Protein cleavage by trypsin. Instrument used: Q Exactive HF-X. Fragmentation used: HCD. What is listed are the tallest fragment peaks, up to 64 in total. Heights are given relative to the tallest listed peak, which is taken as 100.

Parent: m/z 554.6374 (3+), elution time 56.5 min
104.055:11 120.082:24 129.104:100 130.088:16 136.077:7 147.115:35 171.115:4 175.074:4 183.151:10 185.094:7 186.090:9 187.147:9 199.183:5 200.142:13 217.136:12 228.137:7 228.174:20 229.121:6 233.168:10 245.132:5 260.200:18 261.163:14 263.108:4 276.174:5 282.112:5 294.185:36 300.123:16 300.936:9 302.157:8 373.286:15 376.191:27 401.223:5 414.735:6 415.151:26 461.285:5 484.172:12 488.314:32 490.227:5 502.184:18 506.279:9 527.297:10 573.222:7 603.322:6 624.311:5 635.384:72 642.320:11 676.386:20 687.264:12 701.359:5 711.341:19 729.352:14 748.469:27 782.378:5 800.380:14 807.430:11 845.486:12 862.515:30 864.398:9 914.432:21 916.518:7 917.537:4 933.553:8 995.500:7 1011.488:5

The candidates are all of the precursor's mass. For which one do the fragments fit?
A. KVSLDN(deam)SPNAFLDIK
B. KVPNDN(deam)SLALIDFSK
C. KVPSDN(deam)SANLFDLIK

KVPSDN(deam)SANLFDLIK, choice C. How many b and y ions does each candidate match? 5 for A, 2 for B and 13 for C.

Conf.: firm
Ion assignments:
129.104 y1-H2O
635.384 y5
147.115 y1
488.314 y4
862.515 y7
376.191 LFD internal
748.469 y6
415.151 PSDN(deam) internal
120.082 immonium F
914.432 b9
228.174 b2
711.341 b7-H2O
502.184 PSDN(deam)S internal
260.200 y2
300.123 PSD internal
130.088 y1-NH3
373.286 y3
261.163 LF internal
729.352 b7
200.142 NL-CO internal
845.486 y7-NH3
642.320 b6
233.168 LF-CO internal
187.147 y3 2+
186.090 AN internal
933.553 y8
185.094 PS internal
916.518 y8-NH3
228.137 NL internal
573.222 PSDN(deam)SA internal
229.121 DL internal
782.378 b8-H2O
624.311 b6-H2O
282.112 PSD-H2O internal
701.359 a7
263.108 FD internal